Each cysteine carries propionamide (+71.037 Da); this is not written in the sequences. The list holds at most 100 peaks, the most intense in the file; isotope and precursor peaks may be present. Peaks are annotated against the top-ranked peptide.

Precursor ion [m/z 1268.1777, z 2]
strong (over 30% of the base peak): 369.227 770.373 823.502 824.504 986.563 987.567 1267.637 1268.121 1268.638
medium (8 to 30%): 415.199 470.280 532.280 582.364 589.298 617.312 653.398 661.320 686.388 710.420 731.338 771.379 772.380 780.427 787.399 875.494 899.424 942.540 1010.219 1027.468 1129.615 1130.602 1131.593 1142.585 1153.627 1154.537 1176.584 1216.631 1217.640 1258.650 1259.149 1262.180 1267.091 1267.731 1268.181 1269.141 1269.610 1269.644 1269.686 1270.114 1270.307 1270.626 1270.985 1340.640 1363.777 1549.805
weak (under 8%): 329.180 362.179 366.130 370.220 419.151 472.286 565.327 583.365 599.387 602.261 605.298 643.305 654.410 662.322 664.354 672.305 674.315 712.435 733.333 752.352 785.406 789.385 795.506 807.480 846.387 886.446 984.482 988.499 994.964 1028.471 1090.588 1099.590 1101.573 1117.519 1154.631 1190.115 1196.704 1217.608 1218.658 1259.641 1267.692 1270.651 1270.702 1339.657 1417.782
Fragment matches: 770.373 is y7, 899.424 is y8 +E, 1027.468 is y9 +Q, 1339.657 is y12 +AQI, 1549.805 is y14 +PI, 582.364 is b5, 653.398 is b6 +A, 710.420 is b7 +G, 823.502 is b8 +I, 986.563 is b9 +Y, 1196.704 is b11 +PI, 752.352 is y7-H2O, 565.327 is b5-NH3, 795.506 is a8, 1268.181 is precursor^2, 329.180 is internal TAVG, 532.280 is internal PYTAV, 589.298 is internal PYTAVG, 583.365 is b5+i, 771.379 is y7+i, 772.380 is y7+2i, 824.504 is b8+i, 987.567 is b9+i, 1028.471 is y9+i
Peptide call: LQQVLAGIYPIAQIQEPYTAVGY [0.60]; alternatively QLQVLAGIYPIAQIQEPYTAVGY [0.15]
These differ by one swap of neighbours.
Measured neutral mass: 2534.341 Da

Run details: The analysed material came from Homo sapiens. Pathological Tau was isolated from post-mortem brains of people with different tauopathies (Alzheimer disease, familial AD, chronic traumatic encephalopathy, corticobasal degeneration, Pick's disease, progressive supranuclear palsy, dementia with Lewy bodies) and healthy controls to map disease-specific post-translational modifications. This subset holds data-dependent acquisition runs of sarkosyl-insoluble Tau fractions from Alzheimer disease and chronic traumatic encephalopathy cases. Experimental condition: material: cerebral cortex; clinical group: chronic traumatic encephalopathy; extract: sarkosyl-insoluble fraction. The digestion used trypsin. Instrument of acquisition: timsTOF Pro.